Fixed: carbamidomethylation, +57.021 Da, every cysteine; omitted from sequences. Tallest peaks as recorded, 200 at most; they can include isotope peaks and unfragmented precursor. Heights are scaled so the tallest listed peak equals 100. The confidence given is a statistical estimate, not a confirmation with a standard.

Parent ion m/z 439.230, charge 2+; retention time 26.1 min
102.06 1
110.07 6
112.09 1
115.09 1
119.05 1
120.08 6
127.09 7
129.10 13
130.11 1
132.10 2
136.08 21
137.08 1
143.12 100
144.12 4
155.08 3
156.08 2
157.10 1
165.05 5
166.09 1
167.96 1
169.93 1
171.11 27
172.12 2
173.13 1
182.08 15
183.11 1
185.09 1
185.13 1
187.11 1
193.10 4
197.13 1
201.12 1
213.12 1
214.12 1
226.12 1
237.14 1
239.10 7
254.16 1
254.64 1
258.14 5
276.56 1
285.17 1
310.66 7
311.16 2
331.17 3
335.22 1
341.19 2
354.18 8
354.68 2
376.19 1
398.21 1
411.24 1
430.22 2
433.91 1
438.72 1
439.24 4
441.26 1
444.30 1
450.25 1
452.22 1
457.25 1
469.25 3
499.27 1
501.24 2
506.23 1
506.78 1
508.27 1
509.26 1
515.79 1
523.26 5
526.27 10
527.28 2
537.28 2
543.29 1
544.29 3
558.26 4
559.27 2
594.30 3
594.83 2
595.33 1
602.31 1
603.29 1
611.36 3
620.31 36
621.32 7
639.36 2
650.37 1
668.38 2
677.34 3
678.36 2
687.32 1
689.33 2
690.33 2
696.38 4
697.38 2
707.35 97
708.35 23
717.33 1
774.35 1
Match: GISPRGAGY
Assignment confidence: secure
Next best: none close
PTMs: none; Molecular formula: C38H60N12O12; Theoretical neutral mass: 876.4454 Da; Matched intensity: 75%; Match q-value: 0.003; Measured neutral mass: 876.445 Da; Residues whose order the peaks leave open: G1-I2, R5-A7
What each peak is: 143.12 a2, 707.35 y7, 620.31 y6, 171.11 b2, 708.35 y7 isotope, 136.08 imm(Y), 182.08 y1, 354.18 y7 2+, 621.32 y6 isotope, 239.10 y2, 310.66 y6 2+, 523.26 y5, 258.14 b3, 439.24 PRGAG internal, 144.12 a2 isotope, 696.38 b8, 611.36 a7, 639.36 b7, 689.33 y7-H2O, 311.16 y6 2+ isotope, 341.19 SPR internal, 354.68 y7 2+ isotope, 697.38 b8 isotope, 430.22 prec-H2O 2+, 172.12 b2 isotope, 668.38 a8, 603.29 y6-NH3, 137.08 imm(Y) isotope, 398.21 SPRG internal, 506.23 y5-NH3, 173.13 IS-CO internal, 201.12 IS internal, 185.09 SP internal, 157.10 SP-CO internal, 183.11 IS-H2O internal, 285.17 RGA internal, 254.16 PR internal, 112.09 imm(R-NH3)

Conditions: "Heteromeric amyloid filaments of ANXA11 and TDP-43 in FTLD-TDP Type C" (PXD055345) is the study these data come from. organism=Homo sapiens. Proteins were cut into peptides with chymotrypsin. MS/MS on Q Exactive Plus, fragmentation by HCD.